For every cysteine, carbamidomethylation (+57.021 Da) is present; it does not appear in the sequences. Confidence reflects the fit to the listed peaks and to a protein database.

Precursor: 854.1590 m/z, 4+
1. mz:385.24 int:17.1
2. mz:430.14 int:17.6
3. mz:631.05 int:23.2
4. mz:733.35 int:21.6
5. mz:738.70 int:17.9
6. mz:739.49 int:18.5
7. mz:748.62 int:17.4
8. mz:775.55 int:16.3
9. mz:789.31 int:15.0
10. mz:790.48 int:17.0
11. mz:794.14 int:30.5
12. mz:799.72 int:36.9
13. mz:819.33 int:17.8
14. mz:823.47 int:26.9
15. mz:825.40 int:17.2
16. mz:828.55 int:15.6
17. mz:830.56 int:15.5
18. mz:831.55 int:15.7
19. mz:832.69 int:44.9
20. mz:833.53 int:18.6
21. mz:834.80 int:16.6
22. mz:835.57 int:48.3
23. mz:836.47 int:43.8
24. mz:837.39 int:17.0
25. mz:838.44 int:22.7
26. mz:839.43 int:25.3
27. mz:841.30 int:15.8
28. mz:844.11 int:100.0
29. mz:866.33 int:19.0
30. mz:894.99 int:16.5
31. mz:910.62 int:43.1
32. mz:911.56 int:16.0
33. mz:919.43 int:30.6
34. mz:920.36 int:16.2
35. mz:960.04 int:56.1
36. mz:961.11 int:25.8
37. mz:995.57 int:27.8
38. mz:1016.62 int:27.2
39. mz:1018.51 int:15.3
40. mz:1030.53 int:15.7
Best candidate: LEHLCDAEWDLLVVDEAHHLVWSTDAPSR (strong)
Mods: only the fixed ones
Explained intensity: 35%
Fragment ions:
mz,ion
430.14,y4
733.35,y7
919.43,y8
1018.51,y9
910.62,y16^2+
960.04,y17^2+
1016.62,y18^2+
839.43,b7
799.72,b20^3+
832.69,b21^3+
838.44,b14-H2O^2+
920.36,y8 isotope

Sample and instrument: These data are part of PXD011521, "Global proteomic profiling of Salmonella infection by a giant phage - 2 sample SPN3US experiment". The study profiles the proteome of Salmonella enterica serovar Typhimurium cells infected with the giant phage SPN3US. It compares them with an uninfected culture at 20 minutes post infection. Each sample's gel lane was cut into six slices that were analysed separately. Cells pelleted and boiled in SDS buffer; SDS-PAGE with six gel slices per lane; TCEP reduction, iodoacetamide alkylation, trypsin digestion; label-free HPLC-ESI-MS/MS on an LTQ Orbitrap Velos Pro. Digestion of the proteins employed trypsin. The instrument was LTQ Orbitrap Velos. Low-resolution MS/MS; allow 0.5 m/z on fragment masses.